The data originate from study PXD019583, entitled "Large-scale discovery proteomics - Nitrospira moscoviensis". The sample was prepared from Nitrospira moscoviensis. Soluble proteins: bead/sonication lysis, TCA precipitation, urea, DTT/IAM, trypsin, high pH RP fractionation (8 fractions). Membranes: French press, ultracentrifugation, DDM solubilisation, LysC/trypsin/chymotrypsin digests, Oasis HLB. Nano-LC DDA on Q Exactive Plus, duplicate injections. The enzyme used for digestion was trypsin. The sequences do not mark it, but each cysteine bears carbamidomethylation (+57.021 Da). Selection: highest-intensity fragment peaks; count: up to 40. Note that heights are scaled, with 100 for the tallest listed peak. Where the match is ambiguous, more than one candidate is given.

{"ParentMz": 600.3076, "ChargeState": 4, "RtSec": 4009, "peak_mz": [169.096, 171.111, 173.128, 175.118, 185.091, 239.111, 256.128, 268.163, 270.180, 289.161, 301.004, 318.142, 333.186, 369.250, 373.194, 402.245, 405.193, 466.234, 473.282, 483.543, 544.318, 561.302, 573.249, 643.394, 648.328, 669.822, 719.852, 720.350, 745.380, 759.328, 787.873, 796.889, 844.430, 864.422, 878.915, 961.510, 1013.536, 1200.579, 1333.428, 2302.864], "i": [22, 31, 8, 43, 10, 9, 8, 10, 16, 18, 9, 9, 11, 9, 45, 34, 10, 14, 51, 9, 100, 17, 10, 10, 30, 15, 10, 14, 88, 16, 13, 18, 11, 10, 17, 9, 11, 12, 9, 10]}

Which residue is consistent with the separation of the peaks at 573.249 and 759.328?
Gap 186.079: tryptophan (W), residue mass 186.079.

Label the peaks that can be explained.
mz,ion
175.118,y1
289.161,y2
402.245,y3
473.282,y4
544.318,y5
573.249,b5
759.328,b6
1200.579,b10
719.852,b12^2
796.889,b14^2
787.873,b14-18^2
256.128,int(TPG)
318.142,int(PGY)
720.350,b12^2 iso1

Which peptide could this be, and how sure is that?
KAEDEWITQVHTPGYVAALNR, 99%
Probable second peptide in the scan: VAVVTDLSPAVPSVEASR, charge 3, m/z 599.66; its peaks: b2 171.111, b3 270.180, y3 333.186, b4 369.250, y5 561.302, y6 648.328, y7 745.380